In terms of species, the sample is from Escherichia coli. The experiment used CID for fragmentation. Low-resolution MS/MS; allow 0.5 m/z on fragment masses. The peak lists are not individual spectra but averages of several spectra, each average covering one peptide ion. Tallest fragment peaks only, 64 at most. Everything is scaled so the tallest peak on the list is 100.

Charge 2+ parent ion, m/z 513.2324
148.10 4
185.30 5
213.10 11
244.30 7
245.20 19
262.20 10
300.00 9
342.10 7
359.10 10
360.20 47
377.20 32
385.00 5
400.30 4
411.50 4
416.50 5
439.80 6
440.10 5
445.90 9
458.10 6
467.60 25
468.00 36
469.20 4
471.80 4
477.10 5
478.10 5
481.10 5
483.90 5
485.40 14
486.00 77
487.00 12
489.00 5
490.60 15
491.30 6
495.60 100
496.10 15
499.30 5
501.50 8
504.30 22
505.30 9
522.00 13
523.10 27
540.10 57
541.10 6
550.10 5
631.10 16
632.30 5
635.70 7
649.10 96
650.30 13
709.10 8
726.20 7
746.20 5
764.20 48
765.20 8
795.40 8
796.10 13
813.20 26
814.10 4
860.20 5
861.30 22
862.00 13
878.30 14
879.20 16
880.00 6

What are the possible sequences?
- LVSWYDNE (99%)

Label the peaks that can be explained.
148.10  y1
213.10  b2
262.20  y2
300.00  b3
359.10  y3-H2O
377.20  y3
486.00  b4
487.00  b4 isotope
504.30  prec-H2O++
522.00  y4-H2O
523.10  y4-NH3
540.10  y4
541.10  y4 isotope
631.10  b5-H2O
649.10  b5
709.10  y5-NH3
726.20  y5
746.20  b6-H2O
764.20  b6
765.20  b6 isotope
796.10  y6-NH3
813.20  y6
814.10  y6 isotope
860.20  b7-H2O
861.30  b7-NH3
878.30  b7

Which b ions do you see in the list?
b2, b3, b4, b5, b6 and b7.